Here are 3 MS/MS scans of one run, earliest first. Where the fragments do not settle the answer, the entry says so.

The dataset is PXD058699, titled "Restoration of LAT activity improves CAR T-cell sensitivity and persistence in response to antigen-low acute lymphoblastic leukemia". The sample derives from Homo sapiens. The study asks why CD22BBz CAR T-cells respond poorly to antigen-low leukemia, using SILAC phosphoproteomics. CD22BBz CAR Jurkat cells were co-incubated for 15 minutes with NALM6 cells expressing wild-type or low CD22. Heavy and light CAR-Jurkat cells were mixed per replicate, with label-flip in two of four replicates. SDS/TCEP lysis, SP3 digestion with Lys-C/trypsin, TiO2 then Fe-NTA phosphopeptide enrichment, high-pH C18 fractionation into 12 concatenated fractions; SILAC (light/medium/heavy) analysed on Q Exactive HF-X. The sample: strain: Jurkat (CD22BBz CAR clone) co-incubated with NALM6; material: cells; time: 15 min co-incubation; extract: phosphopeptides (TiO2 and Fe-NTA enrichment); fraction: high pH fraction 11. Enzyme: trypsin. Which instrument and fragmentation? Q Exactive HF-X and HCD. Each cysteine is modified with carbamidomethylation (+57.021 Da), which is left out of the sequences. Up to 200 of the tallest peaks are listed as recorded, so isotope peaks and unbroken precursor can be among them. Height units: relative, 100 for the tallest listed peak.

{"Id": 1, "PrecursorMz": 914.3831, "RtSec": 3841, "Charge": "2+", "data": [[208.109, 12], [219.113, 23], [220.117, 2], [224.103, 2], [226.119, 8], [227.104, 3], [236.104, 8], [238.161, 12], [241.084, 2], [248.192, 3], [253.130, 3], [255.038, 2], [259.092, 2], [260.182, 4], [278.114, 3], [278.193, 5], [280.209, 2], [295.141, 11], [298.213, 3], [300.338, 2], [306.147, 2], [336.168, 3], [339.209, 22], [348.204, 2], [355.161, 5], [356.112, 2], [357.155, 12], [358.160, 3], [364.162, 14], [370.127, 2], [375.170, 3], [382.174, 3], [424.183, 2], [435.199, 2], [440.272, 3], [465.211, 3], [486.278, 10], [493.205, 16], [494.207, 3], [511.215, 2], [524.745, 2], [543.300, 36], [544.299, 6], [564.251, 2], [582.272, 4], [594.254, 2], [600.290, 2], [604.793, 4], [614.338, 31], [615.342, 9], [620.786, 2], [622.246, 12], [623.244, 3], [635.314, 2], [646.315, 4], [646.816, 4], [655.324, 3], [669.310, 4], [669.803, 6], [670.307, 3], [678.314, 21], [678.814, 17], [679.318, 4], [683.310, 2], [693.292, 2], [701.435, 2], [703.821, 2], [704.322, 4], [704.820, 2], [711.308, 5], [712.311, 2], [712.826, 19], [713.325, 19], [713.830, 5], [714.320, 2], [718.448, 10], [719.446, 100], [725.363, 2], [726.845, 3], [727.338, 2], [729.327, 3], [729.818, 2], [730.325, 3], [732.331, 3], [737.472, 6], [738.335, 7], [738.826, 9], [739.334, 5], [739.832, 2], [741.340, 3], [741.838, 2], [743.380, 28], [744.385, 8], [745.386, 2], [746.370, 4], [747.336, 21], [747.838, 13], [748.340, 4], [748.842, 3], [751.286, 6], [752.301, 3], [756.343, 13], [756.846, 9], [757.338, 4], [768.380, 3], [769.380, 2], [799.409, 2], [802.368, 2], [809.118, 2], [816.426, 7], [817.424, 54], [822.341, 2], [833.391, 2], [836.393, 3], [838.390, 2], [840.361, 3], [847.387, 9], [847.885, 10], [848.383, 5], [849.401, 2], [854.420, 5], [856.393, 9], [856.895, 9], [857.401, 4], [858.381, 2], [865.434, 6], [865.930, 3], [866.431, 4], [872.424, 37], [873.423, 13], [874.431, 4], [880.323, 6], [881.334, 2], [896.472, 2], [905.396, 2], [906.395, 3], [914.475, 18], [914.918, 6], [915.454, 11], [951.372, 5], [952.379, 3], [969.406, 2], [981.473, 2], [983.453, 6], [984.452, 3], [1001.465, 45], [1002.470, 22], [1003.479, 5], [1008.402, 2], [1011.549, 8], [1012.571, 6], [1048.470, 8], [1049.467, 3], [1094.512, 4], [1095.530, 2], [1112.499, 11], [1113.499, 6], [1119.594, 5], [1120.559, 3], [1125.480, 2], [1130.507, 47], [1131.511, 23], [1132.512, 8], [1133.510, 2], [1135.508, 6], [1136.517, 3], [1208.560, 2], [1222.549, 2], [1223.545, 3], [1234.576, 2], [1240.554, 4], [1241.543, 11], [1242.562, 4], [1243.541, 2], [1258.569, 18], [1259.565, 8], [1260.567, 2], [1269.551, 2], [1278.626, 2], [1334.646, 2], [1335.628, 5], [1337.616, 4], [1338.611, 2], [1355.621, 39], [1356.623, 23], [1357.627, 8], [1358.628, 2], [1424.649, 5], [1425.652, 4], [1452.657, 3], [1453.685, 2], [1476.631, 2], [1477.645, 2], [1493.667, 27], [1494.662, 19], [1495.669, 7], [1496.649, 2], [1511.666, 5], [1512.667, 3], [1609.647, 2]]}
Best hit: AFSS(ph)PQEEEEAGFTGR(+6) (confident)
Modified residues: phosphorylation on S4 and a heavy SILAC label on R16
Monoisotopic mass: 1826.7456 Da
Error: +3.3 ppm
Observed mass: 1826.752 Da
Fragment ions: 238.161 y2; 339.209 y3; 486.278 y4; 543.300 y5; 614.338 y6; 743.380 y7; 872.424 y8; 1001.465 y9; 1130.507 y10; 1258.569 y11; 1355.621 y12; 678.314 y12^2; 1609.647 y14; 219.113 b2; 306.147 b3; 725.363 y7-H2O; 854.420 y8-H2O; 983.453 y9-H2O; 1112.499 y10-H2O; 1240.554 y11-H2O; 1241.543 y11-NH3; 620.786 y11-H2O^2; 1337.616 y12-H2O; 669.310 y12-H2O^2; 669.803 y12-NH3^2; 1424.649 y13-H3PO4; 712.826 y13-H3PO4^2; 1511.666 y14-H3PO4; 756.343 y14-H3PO4^2; 375.170 b4-H3PO4; 729.327 b7-H3PO4; 226.119 int PQ; 241.084 int EE-H2O; 255.038 int SS(ph); 259.092 int EE; 355.161 int PQE; 220.117 b2 isotope; 544.299 y5 isotope; 615.342 y6 isotope; 670.307 y12-NH3^2 isotope; 678.814 y12^2 isotope; 679.318 y12^2 2nd isotope; 713.325 y13-H3PO4^2 isotope; 713.830 y13-H3PO4^2 2nd isotope; 730.325 b7-H3PO4 isotope; 744.385 y7 isotope; 745.386 y7 2nd isotope; 756.846 y14-H3PO4^2 isotope; 873.423 y8 isotope; 874.431 y8 2nd isotope; 984.452 y9-H2O isotope; 1002.470 y9 isotope; 1003.479 y9 2nd isotope; 1113.499 y10-H2O isotope; 1131.511 y10 isotope; 1132.512 y10 2nd isotope; 1133.510 y10 3rd isotope; 1259.565 y11 isotope; 1260.567 y11 2nd isotope; 1338.611 y12-H2O isotope; 1356.623 y12 isotope; 1357.627 y12 2nd isotope; 1358.628 y12 3rd isotope; 1425.652 y13-H3PO4 isotope; 1512.667 y14-H3PO4 isotope

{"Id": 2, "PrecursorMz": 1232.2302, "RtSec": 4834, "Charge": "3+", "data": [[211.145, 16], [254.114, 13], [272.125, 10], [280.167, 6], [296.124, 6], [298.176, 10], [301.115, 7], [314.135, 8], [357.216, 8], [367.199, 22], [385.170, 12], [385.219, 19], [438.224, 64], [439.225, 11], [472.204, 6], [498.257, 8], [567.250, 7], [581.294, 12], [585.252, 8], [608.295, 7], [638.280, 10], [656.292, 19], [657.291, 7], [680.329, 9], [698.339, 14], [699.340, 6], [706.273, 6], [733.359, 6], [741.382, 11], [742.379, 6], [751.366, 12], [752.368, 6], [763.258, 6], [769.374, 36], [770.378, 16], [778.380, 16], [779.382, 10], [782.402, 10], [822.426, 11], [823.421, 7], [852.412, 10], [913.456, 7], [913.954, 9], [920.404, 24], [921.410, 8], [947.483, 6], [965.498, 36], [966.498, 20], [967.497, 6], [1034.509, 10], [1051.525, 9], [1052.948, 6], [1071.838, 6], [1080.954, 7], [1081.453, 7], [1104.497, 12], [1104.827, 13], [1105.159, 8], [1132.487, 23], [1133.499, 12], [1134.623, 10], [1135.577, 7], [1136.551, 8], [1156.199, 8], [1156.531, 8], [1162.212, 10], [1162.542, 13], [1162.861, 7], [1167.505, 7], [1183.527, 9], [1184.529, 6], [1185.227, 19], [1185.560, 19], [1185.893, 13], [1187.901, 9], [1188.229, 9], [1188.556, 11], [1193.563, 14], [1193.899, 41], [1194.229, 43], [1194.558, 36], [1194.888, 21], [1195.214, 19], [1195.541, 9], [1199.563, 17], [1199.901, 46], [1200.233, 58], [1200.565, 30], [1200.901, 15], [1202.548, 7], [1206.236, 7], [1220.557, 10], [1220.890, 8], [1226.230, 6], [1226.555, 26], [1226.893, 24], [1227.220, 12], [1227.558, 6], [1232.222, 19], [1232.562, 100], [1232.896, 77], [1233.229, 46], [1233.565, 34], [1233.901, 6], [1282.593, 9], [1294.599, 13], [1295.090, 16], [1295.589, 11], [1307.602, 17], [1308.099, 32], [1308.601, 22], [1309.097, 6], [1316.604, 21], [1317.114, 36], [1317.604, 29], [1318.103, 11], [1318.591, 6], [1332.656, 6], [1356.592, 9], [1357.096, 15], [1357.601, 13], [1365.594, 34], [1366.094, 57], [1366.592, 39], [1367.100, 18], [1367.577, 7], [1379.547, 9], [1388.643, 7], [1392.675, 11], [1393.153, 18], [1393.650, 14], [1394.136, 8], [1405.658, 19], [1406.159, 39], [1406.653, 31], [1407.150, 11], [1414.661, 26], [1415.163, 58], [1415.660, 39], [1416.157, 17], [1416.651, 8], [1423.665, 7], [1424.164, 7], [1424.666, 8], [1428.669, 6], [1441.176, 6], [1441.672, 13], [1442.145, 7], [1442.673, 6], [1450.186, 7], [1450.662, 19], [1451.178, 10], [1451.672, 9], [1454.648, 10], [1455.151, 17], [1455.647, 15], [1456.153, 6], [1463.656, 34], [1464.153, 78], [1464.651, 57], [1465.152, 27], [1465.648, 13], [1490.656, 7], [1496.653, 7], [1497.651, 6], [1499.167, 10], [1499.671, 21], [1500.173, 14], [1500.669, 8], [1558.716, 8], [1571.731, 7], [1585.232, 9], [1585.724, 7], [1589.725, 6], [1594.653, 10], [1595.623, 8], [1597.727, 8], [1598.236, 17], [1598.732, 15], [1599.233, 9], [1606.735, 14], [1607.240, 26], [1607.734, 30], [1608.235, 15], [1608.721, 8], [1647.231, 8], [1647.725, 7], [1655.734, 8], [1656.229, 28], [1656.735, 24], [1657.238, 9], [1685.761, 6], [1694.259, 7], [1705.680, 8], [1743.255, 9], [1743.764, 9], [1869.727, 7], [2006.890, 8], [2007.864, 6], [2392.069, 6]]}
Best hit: LPSSPSEAPVPTQATAGPHFQGSASCPDTLTS(ph)PCR(+6) (likely) / LPSSPSEAPVPTQATAGPHFQGSASCPDTLT(ph)SPCR(+6) (unlikely)
Observed mass: 3693.669 Da
Fragment ions (first sequence): 438.224 y3; 706.273 y5; 920.404 y7; 1132.487 y9; 1379.547 y11; 1080.954 y19^2; 1365.594 y25^2; 1463.656 y27^2; 1499.167 y28^2; 1655.734 y31^2; 211.145 b2; 298.176 b3; 698.339 b7; 769.374 b8; 965.498 b10; 913.456 b19^2; 608.295 y5-H3PO4; 822.426 y7-H3PO4; 1034.509 y9-H3PO4; 1496.653 y14-H3PO4; 1705.680 y15-NH3; 1316.604 y25-H3PO4^2; 1356.592 y25-H2O^2; 1414.661 y27-H3PO4^2; 1454.648 y27-H2O^2; 1450.186 y28-H3PO4^2; 1490.656 y28-NH3^2; 1647.231 y31-NH3^2; 280.167 b3-H2O; 367.199 b4-H2O; 680.329 b7-H2O; 751.366 b8-H2O; 947.483 b10-H2O; 1193.563 b25-NH3^2; 741.382 a8; 1199.563 precursor-H3PO4^3; 1226.230 precursor-H2O^3; 1226.555 precursor-NH3^3; 1232.222 precursor^3; 254.114 int PSS-H2O; 272.125 int PSS; 296.124 int PSE-H2O; 314.135 int PSE; 385.170 int PSEA; 581.294 int PSEAPV; 585.252 int PSSPSE; 439.225 y3 isotope; 699.340 b7 isotope; 742.379 a8 isotope; 752.368 b8-H2O isotope; 770.378 b8 isotope; 913.954 b19^2 isotope; 921.410 y7 isotope; 966.498 b10 isotope; 967.497 b10 2nd isotope; 1081.453 y19^2 isotope; 1133.499 y9 isotope; 1199.901 precursor-H3PO4^3 isotope; 1200.233 precursor-H3PO4^3 2nd isotope; 1200.565 precursor-H3PO4^3 3rd isotope; 1226.893 precursor-NH3^3 isotope; 1227.220 precursor-NH3^3 2nd isotope; 1227.558 precursor-NH3^3 3rd isotope; 1317.114 y25-H3PO4^2 isotope; 1357.096 y25-H2O^2 isotope; 1357.601 y25-H2O^2 2nd isotope; 1366.094 y25^2 isotope; 1366.592 y25^2 2nd isotope; 1367.100 y25^2 3rd isotope; 1415.163 y27-H3PO4^2 isotope; 1415.660 y27-H3PO4^2 2nd isotope; 1416.157 y27-H3PO4^2 3rd isotope; 1455.151 y27-H2O^2 isotope; 1455.647 y27-H2O^2 2nd isotope; 1456.153 y27-H2O^2 3rd isotope; 1464.153 y27^2 isotope; 1464.651 y27^2 2nd isotope; 1465.152 y27^2 3rd isotope; 1497.651 y14-H3PO4 isotope; 1499.671 y28^2 isotope; 1500.173 y28^2 2nd isotope; 1500.669 y28^2 3rd isotope; 1647.725 y31-NH3^2 isotope; 1656.229 y31^2 isotope; 1656.735 y31^2 2nd isotope; 1657.238 y31^2 3rd isotope

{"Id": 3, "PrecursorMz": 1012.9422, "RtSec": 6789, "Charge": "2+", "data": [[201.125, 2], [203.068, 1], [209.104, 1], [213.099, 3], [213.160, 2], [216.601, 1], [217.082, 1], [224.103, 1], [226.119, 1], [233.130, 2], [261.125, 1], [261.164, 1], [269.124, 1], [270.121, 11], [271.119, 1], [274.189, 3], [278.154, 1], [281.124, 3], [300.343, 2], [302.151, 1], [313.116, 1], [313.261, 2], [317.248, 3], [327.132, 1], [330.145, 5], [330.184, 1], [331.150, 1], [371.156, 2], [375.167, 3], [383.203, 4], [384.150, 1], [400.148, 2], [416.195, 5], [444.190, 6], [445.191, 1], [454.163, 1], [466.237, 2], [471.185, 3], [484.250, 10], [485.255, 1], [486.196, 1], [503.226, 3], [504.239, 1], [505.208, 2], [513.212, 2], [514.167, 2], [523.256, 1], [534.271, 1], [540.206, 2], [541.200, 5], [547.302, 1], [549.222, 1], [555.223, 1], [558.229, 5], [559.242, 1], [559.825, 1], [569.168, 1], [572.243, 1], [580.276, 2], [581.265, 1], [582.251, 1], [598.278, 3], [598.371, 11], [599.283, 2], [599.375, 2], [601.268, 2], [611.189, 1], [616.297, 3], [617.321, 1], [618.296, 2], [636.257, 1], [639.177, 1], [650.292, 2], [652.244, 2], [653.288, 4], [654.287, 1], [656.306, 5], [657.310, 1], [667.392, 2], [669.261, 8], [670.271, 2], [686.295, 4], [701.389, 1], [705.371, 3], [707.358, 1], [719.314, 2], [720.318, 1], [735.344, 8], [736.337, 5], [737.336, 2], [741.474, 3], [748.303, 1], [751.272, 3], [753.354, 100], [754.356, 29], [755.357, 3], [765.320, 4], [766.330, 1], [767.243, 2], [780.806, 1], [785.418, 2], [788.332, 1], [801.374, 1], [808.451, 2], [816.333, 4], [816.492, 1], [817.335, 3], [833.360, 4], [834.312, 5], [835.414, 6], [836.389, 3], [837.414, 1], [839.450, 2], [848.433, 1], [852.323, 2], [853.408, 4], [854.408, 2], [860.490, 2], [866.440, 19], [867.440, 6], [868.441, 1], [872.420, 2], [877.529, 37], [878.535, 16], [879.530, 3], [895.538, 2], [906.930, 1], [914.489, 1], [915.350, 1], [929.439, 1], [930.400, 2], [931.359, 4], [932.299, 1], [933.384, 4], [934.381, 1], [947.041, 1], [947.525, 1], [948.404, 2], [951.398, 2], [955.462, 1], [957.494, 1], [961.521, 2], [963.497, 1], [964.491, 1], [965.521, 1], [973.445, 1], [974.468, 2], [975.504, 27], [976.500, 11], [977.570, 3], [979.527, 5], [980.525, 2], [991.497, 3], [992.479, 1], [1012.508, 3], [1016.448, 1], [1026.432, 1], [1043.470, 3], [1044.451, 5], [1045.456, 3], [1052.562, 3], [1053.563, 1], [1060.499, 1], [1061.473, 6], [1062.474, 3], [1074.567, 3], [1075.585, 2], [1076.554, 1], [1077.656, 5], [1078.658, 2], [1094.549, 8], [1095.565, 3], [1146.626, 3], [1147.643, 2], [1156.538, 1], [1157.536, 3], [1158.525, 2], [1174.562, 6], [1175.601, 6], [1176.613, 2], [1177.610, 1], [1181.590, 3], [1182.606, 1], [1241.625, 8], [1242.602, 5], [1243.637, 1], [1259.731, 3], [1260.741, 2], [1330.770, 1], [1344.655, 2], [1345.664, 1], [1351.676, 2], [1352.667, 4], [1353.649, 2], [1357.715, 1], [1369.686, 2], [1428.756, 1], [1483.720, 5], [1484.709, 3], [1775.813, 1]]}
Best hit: GGS(ph)PYNQFDIIPGDTLGGH (confident)
Modified residues: phosphorylation on S3
Monoisotopic mass: 2023.8677 Da
Error: +1.1 ppm
Observed mass: 2023.870 Da
Peptide ends: one end was not made by the enzyme
Fragment ions: 213.099 y2; 270.121 y3; 383.203 y4; 484.250 y5; 656.306 y7; 753.354 y8; 866.440 y9; 979.527 y10; 1094.549 y11; 1241.625 y12; 1369.686 y13; 1483.720 y14; 872.420 y16^2; 466.237 y5-H2O; 581.265 y6-H2O; 735.344 y8-H2O; 848.433 y9-H2O; 961.521 y10-H2O; 1076.554 y11-H2O; 1351.676 y13-H2O; 1352.667 y13-NH3; 906.930 y17-H3PO4^2; 281.124 b4-H3PO4; 444.190 b5-H3PO4; 558.229 b6-H3PO4; 639.177 b6-NH3; 686.295 b7-H3PO4; 767.243 b7-NH3; 833.360 b8-H3PO4; 948.404 b9-H3PO4; 1061.473 b10-H3PO4; 1174.562 b11-H3PO4; 217.082 int DT; 233.130 int PY-CO; 261.125 int PY; 371.156 int PGDT; 375.167 int PYN; 503.226 int PYNQ; 505.208 int NQFD; 650.292 int PYNQF; 765.320 int PYNQFD; 445.191 b5-H3PO4 isotope; 485.255 y5 isotope; 657.310 y7 isotope; 754.356 y8 isotope; 755.357 y8 2nd isotope; 766.330 int PYNQFD isotope; 867.440 y9 isotope; 868.441 y9 2nd isotope; 980.525 y10 isotope; 1062.474 b10-H3PO4 isotope